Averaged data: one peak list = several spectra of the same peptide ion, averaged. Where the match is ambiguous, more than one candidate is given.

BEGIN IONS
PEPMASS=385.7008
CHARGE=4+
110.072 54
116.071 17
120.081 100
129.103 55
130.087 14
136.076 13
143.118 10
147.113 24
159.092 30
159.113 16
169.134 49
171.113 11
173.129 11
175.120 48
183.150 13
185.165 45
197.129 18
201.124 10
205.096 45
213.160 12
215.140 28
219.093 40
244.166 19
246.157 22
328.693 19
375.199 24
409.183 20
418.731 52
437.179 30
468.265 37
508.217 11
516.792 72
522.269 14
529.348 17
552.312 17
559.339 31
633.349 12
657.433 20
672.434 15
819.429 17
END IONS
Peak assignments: [(175.12, "y1 +R"), (418.73, "y6²⁺"), (468.27, "y7²⁺ +V"), (516.79, "y8²⁺ +P"), (552.31, "y9²⁺ +A"), (437.18, "b4"), (219.09, "b4²⁺"), (508.22, "b5 +A"), (633.35, "y5-NH3"), (819.43, "y6-NH3"), (409.18, "a4"), (169.13, "int PV-CO"), (197.13, "int PV"), (110.07, "imm(H)"), (120.08, "imm(F)"), (159.09, "imm(W)")]
Possible peptides:
  PSDHAPVWATFRR (probable)
Modified residues: none
Chemical formula: C70H102N22O18
Calculated monoisotopic mass: 1538.7742 Da
Backbone bonds with an ion: 5 of 12
Residues the ladder does not order: P1-H4, W8-R12

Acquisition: Species: Escherichia coli. Ions fragmented via HCD.